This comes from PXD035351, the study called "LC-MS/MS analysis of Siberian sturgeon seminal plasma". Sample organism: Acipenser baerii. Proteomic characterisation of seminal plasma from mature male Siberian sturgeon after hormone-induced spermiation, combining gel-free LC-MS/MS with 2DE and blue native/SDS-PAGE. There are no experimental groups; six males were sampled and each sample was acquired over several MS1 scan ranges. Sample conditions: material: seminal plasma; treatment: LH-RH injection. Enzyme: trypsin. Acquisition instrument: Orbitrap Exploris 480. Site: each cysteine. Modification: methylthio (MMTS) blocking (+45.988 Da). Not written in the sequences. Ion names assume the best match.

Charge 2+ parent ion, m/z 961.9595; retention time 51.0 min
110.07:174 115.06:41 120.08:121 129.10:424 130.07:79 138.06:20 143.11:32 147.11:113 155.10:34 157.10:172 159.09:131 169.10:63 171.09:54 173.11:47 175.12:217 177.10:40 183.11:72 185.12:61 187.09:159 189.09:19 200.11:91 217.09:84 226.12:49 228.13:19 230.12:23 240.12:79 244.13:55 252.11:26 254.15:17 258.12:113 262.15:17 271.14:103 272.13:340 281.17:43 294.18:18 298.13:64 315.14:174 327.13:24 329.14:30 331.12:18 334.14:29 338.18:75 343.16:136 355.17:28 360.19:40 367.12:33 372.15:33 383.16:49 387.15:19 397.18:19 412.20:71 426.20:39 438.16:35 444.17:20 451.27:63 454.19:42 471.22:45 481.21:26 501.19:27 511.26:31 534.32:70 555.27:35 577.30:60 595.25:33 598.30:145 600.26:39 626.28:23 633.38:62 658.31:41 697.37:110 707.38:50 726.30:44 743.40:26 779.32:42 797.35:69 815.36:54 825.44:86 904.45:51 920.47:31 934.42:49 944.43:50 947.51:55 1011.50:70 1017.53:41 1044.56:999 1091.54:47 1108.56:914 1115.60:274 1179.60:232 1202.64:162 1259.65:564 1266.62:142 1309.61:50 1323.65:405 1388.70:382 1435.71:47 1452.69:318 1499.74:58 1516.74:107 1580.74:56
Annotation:
  175.12 y1 +R
  338.18 y2 +Y
  451.27 y3 +L
  598.30 y4 +M[Oxidation]
  697.37 y5 +V
  825.44 y6 +Q
  1011.50 y7 +W
  1108.56 y8 +P
  1179.60 y9 +A
  1266.62 y10 +S
  1323.65 y11 +G
  1452.69 y12 +E
  271.14 b3 +GVN
  471.22 b5 +AE
  600.26 b6 +E
  815.36 b9 +GSA
  947.51 y7-CH4SO
  1044.56 y8-CH4SO
  1091.54 y8-NH3
  1115.60 y9-CH4SO
  1202.64 y10-CH4SO
  1259.65 y11-CH4SO
  1388.70 y12-CH4SO
  454.19 b5-NH3
  726.30 b8-H2O
  797.35 b9-H2O
  387.15 internal AEEG
  412.20 internal PWQ
  444.17 internal NAEE
  511.26 internal PWQV
Proposed peptide: GVNAEEGSAPWQVM[Oxidation]LYR, 0.99
Modifications: oxidation on M14; Chemical formula: C84H127N23O27S; Calculated monoisotopic mass: 1921.8992 Da; Mass error: +2.7 ppm; Bond coverage: 13 of 16; Protein match: Prothrombin (EOD39_1097, A0A444UGT7); Precursor neutral mass: 1921.904 Da